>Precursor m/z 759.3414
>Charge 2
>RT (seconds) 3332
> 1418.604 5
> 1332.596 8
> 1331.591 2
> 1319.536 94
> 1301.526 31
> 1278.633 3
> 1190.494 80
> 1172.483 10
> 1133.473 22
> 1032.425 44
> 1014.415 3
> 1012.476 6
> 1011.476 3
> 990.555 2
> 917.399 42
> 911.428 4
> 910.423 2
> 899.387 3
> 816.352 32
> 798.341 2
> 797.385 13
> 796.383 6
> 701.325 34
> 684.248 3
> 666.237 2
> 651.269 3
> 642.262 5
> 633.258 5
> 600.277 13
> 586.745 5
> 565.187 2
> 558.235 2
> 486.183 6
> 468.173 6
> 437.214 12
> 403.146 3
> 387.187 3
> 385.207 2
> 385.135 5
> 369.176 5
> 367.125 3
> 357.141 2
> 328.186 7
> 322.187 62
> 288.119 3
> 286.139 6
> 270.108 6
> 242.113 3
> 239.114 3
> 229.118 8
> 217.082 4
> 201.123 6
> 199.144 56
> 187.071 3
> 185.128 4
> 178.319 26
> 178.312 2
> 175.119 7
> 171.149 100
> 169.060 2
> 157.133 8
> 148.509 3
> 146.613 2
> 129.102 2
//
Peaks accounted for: [(175.119, "y1 +R"), (322.187, "y2 +F"), (437.214, "y3 +D"), (600.277, "y4 +Y"), (701.325, "y5 +T"), (816.352, "y6 +D"), (917.399, "y7 +T"), (1032.425, "y8 +D"), (1133.473, "y9 +T"), (1190.494, "y10 +G"), (1319.536, "y11 +E"), (1418.604, "y12 +V"), (199.144, "b2 +VV"), (328.186, "b3 +E"), (385.207, "b4 +G"), (798.341, "y6-H2O"), (899.387, "y7-H2O"), (1014.415, "y8-H2O"), (558.235, "y9-H2O 2+"), (1172.483, "y10-H2O"), (586.745, "y10-H2O 2+"), (1301.526, "y11-H2O"), (651.269, "y11-H2O 2+"), (171.149, "a2"), (169.060, "internal EG-H2O"), (187.071, "internal EG"), (201.123, "internal VE-CO"), (217.082, "internal TD"), (229.118, "internal VE"), (270.108, "internal EGT-H2O"), (286.139, "internal VEG"), (288.119, "internal EGT"), (387.187, "internal VEGT"), (403.146, "internal EGTD")]
Rank 1: VVEGTDTDTYDFR (confidence 99%)
Chemical formula: C65H96N16O26
Backbone bonds with an ion: 12 of 12
Measured neutral mass: 1516.668 Da
Order not fixed by the main ion series: none

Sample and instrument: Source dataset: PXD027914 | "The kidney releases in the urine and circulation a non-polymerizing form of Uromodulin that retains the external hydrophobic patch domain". Experimental condition: organism: Homo sapiens; method: Orbitrap Fusion Lumos, trypsin digest, EThcD. Cleaved with trypsin. Fragmentation was carried out by HCD.